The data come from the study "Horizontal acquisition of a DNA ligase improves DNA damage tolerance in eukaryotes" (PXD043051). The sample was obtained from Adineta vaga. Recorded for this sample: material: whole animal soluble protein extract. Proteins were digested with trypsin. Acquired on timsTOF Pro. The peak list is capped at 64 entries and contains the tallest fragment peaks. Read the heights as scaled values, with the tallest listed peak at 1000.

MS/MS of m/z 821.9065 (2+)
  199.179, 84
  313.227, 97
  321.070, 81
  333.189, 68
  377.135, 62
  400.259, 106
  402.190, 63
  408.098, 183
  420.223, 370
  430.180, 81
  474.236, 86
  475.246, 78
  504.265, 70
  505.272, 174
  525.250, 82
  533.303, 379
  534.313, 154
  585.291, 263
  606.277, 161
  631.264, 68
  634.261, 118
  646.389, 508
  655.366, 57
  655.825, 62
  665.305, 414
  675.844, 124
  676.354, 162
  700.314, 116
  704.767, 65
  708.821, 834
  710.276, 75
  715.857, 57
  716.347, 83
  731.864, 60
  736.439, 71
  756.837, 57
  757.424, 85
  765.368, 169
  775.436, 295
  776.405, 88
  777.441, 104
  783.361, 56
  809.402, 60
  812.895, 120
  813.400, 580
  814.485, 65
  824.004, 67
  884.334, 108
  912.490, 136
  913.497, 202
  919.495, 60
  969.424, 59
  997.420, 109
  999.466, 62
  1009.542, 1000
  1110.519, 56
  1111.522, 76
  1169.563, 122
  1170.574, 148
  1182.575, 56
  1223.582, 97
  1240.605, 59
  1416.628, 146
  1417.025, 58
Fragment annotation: 199.179 [a2], 321.070 [internal C(cam)C(cam)], 333.189 [y3], 408.098 [internal SC(cam)C(cam)], 420.223 [y4], 474.236 [b4], 505.272 [y9(2+)], 533.303 [y5], 585.291 [y10(2+)], 606.277 [a5], 634.261 [b5], 646.389 [y6], 655.825 [b11(2+)], 665.305 [y11(2+)], 700.314 [y12-NH3(2+)], 708.821 [y12(2+)], 756.837 [y13-NH3(2+)], 757.424 [y7-H2O], 765.368 [y13(2+)], 775.436 [y7], 812.895 [precursor-H2O(2+)], 813.400 [precursor-NH3(2+)], 912.490 [y8], 969.424 [a8], 997.420 [b8], 1009.542 [y9], 1110.519 [b9], 1111.522 [b9 isotope], 1169.563 [y10], 1170.574 [y10 isotope], 1223.582 [b10], 1416.628 [y12]
Candidate: LLSC(cam)C(cam)PHEILSGTR
Assignment confidence: high
Modifications: carbamidomethylation on C4 and carbamidomethylation on C5; Chemical formula: C68H115N21O22S2; Backbone bonds with an ion: 11 of 13; Peptide ends: one end was not made by the enzyme